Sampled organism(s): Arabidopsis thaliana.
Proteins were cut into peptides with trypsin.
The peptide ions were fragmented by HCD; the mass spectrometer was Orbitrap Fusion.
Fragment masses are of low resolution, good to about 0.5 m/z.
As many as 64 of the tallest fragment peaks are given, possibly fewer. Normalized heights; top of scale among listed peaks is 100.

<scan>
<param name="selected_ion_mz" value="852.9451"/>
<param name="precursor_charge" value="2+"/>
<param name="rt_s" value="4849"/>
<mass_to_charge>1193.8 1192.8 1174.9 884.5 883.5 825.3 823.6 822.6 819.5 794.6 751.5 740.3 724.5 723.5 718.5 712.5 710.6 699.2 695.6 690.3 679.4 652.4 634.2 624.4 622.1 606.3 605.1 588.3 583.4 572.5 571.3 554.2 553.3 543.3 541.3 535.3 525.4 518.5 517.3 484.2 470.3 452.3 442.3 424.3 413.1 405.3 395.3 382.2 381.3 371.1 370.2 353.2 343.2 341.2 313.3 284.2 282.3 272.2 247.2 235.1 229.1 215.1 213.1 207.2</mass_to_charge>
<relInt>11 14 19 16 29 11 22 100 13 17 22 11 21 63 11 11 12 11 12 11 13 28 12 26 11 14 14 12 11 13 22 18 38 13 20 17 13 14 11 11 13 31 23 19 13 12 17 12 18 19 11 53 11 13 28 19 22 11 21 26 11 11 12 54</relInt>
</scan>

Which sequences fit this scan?
APIAVGDVVPDGTISFF
Match confidence: 99%

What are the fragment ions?
313.3 [y2]; 883.5 [y8]; 282.3 [b3]; 353.2 [b4]; 452.3 [b5]; 624.4 [b7]; 723.5 [b8]; 822.6 [b9]; 1192.8 [b13]; 424.3 [a5]; 794.6 [a9]; 724.5 [b8+i]; 823.6 [b9+i]; 884.5 [y8+i]; 1193.8 [b13+i]

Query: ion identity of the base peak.
That peak, m/z 822.6, is b9: the first 9 residues (APIAVGDVV), charge 1+.